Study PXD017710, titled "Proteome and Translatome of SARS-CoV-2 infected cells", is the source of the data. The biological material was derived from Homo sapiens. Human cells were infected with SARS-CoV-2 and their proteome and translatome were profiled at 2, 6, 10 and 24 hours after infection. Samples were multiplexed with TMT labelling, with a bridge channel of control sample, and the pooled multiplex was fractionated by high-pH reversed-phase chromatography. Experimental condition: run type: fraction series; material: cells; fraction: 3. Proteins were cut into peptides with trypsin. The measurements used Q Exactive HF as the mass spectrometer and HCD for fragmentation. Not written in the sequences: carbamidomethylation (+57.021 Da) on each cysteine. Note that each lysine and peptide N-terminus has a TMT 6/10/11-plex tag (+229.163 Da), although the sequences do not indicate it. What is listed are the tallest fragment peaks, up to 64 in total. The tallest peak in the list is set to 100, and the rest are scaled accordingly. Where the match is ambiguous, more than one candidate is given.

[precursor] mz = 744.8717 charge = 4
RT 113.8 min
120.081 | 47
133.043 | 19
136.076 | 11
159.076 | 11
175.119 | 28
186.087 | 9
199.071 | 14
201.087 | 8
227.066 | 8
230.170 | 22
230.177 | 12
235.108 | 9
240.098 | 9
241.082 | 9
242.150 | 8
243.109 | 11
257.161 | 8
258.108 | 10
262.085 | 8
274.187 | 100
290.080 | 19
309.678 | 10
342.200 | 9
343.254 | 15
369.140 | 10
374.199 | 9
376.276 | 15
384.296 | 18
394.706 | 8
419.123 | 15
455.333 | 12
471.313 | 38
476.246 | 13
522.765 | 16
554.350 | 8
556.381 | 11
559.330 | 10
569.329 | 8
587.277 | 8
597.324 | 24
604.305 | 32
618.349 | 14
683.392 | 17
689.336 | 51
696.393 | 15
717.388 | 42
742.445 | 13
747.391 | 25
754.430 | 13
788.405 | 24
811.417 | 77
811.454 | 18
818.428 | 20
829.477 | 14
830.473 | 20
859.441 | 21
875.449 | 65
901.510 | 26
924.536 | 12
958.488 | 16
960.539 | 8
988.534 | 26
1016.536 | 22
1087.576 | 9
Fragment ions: 175.119 y1 +R | 274.187 y2 +V | 476.246 y4 +SD | 604.305 y5 +Q | 717.388 y6 +L | 830.473 y7 +L | 901.510 y8 +A | 1016.536 y9 +D | 1087.576 y10 +A | 343.254 b1 +L | 471.313 b2 +Q | 618.349 b3 +M[Oxidation] | 747.391 b4 +E | 818.428 b5 +A | 875.449 b6 +G | 988.534 b7 +L | 257.161 y2-NH3 | 587.277 y5-NH3 | 554.350 b3-CH4SO | 683.392 b4-CH4SO | 754.430 b5-CH4SO | 811.454 b6-CH4SO | 924.536 b7-CH4SO | 960.539 a7 | 201.087 int(EA) | 240.098 int(EQ-H2O) | 242.150 int(QL) | 243.109 int(NQ) | 258.108 int(EQ) | 262.085 int(CE-CO) | 290.080 int(CE) | 419.123 int(CEE) | 133.043 imm(C(cam)) | 230.170 intact tag
Matches:
1) LQM[Oxidation]EAGLCEEQLNQADALLQSDVR - confident
PTMs: oxidation on M3
Molecular formula: C120[13C]4H207N34[15N]O45S2
Error: +1.5 ppm
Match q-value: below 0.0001
Source protein: Plectin (PLEC, Q15149)
Protein's organism: Homo sapiens
Order not shown by the fragments: C8-Q14, S21-D22